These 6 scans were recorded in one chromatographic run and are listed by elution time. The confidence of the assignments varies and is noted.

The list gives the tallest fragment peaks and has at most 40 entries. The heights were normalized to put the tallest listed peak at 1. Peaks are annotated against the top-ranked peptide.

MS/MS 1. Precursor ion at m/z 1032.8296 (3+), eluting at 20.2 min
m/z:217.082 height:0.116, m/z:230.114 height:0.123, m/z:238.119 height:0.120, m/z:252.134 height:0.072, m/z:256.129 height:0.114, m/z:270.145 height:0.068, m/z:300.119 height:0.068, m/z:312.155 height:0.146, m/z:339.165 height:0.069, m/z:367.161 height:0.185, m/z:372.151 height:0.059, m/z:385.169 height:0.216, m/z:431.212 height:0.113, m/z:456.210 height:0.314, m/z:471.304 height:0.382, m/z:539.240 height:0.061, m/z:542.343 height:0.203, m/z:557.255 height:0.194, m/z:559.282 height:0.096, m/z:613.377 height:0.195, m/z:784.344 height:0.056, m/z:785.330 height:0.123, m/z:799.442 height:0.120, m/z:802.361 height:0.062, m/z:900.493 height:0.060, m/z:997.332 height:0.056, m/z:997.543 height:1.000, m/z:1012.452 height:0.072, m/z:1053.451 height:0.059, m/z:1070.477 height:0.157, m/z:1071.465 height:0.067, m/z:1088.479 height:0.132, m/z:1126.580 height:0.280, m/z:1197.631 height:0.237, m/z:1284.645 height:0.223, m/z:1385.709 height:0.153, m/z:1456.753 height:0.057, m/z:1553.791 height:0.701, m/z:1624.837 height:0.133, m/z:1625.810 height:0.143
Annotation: nothing assigned
Match: no reliable match
Measured neutral mass: 3095.467 Da

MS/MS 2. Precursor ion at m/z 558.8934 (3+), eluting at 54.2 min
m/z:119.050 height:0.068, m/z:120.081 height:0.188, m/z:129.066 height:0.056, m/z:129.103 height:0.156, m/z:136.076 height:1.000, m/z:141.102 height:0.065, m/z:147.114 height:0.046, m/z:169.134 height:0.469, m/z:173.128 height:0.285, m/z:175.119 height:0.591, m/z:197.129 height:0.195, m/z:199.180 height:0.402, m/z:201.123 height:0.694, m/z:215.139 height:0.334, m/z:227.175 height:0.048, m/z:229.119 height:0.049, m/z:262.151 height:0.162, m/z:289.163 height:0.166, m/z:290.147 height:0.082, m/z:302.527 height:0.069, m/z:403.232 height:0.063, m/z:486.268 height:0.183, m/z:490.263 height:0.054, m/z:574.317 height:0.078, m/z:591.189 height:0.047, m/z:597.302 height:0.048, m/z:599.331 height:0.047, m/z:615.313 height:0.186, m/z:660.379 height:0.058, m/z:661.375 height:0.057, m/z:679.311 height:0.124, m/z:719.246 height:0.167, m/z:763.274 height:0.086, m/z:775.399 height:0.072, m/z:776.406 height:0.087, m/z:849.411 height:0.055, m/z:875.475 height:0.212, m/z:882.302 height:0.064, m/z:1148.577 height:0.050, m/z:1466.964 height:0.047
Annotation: nothing assigned
Match: unknown
Measured neutral mass: 1673.658 Da

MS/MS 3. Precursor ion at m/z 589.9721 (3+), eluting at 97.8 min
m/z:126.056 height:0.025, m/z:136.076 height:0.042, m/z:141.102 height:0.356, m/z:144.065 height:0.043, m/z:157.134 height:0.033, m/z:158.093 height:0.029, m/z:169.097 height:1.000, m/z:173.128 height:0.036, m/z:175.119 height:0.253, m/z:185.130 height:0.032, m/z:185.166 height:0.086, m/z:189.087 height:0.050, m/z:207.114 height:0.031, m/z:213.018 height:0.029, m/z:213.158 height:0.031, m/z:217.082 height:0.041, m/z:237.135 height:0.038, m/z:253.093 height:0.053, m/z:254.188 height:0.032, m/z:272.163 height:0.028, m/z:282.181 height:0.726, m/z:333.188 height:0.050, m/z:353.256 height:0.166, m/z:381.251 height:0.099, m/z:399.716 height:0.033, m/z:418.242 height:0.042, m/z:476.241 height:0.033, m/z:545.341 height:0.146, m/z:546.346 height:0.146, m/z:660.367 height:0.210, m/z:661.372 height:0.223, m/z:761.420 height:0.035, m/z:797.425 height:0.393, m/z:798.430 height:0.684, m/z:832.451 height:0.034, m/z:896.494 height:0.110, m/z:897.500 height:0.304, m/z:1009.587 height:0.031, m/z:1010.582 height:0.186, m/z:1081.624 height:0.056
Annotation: nothing assigned
Match: unknown
Measured neutral mass: 1766.894 Da

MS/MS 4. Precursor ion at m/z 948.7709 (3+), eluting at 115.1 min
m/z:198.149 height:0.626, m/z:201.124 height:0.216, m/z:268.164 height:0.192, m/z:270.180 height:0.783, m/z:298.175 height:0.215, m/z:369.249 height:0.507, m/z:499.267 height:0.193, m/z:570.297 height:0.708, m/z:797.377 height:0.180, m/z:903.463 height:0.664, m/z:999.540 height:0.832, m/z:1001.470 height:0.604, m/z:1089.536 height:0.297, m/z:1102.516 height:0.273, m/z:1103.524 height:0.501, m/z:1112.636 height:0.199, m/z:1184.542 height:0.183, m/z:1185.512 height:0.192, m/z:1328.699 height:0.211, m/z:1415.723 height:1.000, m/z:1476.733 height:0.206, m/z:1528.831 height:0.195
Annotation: nothing assigned
Match: no reliable match
Measured neutral mass: 2843.291 Da
Some peaks fit a peptide that may have been co-isolated: GVIVISSELPELLGISDR, charge 2, m/z 949.04; its peaks: b3 270.180, b4 369.249, y9 999.540, y10 1112.636, y12 1328.699, y14 1528.831

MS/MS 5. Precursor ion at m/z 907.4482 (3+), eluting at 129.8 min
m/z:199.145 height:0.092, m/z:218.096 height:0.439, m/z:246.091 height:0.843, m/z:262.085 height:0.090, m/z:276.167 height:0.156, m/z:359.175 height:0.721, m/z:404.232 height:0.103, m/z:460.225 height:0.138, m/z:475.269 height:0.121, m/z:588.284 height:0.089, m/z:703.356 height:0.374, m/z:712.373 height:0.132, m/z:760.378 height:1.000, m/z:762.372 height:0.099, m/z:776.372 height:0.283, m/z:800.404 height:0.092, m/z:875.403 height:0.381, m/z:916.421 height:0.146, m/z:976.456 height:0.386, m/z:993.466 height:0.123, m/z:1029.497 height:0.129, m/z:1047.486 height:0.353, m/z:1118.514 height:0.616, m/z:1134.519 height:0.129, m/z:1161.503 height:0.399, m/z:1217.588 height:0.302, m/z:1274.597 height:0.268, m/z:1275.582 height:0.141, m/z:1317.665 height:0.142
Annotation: nothing assigned
Match: unknown
Measured neutral mass: 2719.323 Da

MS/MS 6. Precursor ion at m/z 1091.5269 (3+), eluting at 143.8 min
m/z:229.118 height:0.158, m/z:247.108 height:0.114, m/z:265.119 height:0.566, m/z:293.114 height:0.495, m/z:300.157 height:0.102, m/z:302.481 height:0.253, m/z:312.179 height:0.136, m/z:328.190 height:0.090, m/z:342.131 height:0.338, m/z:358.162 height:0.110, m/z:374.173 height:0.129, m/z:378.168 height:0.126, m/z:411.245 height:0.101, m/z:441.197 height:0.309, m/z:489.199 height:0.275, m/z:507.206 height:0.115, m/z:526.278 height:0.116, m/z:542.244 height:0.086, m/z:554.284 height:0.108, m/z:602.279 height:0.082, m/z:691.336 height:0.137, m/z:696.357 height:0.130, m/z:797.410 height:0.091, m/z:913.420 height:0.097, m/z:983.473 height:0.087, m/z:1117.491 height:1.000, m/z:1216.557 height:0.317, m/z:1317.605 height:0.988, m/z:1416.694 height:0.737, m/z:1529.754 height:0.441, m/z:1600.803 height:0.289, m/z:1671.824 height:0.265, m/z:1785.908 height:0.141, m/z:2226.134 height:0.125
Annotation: nothing assigned
Match: no peptide assigned
Measured neutral mass: 3271.559 Da
Some peaks fit a peptide that may have been co-isolated: EYVDLAADATPEDVLAALVTVGFEEEDVHR, charge 3, m/z 1091.86; its peaks: b2 293.114, y2 312.179, y3 411.245, b4 507.206, y9 1117.491, y10 1216.557, y11 1317.605, y13 1529.754, y14 1600.803, y15 1671.824

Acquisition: Origin (species): Microbacterium sp. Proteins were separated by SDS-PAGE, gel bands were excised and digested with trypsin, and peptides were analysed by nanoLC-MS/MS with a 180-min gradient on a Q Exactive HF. Experimental condition: strain: HG3. Protein cleavage by trypsin. MS used: Q Exactive HF.